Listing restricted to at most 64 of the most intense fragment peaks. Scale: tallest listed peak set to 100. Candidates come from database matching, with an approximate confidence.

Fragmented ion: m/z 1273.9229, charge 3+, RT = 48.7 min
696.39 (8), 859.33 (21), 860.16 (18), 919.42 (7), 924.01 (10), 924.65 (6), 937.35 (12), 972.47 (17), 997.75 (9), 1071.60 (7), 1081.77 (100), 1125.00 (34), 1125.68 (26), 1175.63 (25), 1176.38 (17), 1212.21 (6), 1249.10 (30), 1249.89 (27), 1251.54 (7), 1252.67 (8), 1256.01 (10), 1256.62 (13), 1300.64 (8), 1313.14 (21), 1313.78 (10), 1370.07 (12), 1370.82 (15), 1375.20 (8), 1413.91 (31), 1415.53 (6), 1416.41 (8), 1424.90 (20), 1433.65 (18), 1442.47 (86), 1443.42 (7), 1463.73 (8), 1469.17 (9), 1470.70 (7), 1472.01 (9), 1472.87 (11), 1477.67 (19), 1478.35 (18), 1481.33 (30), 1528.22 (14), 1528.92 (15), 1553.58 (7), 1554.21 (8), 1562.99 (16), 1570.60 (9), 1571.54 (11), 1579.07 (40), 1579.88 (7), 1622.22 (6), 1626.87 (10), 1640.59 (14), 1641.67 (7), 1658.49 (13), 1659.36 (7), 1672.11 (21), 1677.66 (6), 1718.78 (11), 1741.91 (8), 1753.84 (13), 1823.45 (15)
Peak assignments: 696.39 -> y_5, 859.33 -> y_6 +Y, 972.47 -> y_7 +L, 1071.60 -> y_8 +V, 1300.64 -> y_10 +TQ, 1463.73 -> y_11 +Y, 1718.78 -> y_14 +PGT, 924.01 -> y_15++ +K, 997.75 -> y_16++ +M(ox), 1081.77 -> y_18++ +PA, 1125.00 -> y_19++ +S, 1175.63 -> y_20++ +T, 1249.10 -> y_21++ +F, 1313.14 -> y_23++ +GA, 1370.07 -> y_24++ +N, 1413.91 -> y_25++ +S, 1442.47 -> y_26++ +G, 1477.67 -> y_27++ +A, 1528.22 -> y_28++ +T, 1579.07 -> y_29++ +T, 1672.11 -> y_30++ +W, 1212.21 -> y_32+++ +QY, 937.35 -> b_8, 1252.67 -> b_12, 1470.70 -> b_14 +AF, 1571.54 -> b_15 +T, 1375.20 -> b_26++, 1424.90 -> b_27++ +V, 1481.33 -> b_28++ +L, 1562.99 -> b_29++ +Y, 1626.87 -> b_30++ +Q, 1677.66 -> b_31++ +T, 1741.91 -> b_32++ +E, 1823.45 -> b_33++ +Y, 919.42 -> b_8-H2O, 1640.59 -> b_16-H2O, 1251.54 -> b_24-H2O++
Best match: DAQYWTTAGSNGAFTSPAM(ox)KPGTYTQVLYQTEYR, probability 99%
PTMs: oxidation on M19; Molecular formula: C170H247N43O56S; Calculated monoisotopic mass: 3818.7523 Da; Backbone bonds with an ion: 27 of 33; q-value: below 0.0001; Precursor neutral mass: 3818.747 Da; Stretches of unproven order: D1-A2, Q3-Y4, P17-A18, P21-T23, T25-Q26

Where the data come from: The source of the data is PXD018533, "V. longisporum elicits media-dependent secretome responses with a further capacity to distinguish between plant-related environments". Biological source: Verticillium longisporum. The sample: strain: Vl43; material: culture supernatant (exoproteome); medium: simulated xylem medium; time: 4 days in test medium after 4 days pre-culture. The peptides result from digestion with trypsin. For these measurements the instrument was LTQ Orbitrap Velos and fragmentation was done by CID. MS2 resolution: low (0.5 m/z tolerance).